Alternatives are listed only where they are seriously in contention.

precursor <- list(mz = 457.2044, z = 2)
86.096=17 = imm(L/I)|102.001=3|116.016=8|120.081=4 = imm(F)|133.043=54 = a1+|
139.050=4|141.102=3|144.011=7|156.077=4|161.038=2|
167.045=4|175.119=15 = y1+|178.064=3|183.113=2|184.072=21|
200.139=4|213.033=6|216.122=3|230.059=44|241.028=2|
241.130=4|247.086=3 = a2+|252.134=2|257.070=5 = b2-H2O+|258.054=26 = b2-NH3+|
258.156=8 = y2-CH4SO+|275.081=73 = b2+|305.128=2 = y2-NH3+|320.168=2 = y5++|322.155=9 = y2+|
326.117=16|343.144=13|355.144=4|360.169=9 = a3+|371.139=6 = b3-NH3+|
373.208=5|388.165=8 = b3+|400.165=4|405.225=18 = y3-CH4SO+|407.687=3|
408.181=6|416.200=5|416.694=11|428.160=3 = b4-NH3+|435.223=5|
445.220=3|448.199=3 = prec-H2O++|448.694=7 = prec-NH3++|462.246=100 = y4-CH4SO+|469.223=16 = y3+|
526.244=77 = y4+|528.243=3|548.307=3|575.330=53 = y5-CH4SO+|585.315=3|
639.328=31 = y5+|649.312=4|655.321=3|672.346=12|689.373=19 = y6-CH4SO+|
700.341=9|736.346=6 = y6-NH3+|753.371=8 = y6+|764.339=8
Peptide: C(+57.02)NIGFM(+15.99)R, 99%
Share of listed intensity explained: 70%
Bonds covered: 6 of 6

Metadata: The sample was prepared from Prevotella intermedia ATCC 25611 = DSM 20706. The sample: strain: ATCC 25611. Digestion was done with trypsin. The data come from Orbitrap Fusion Lumos.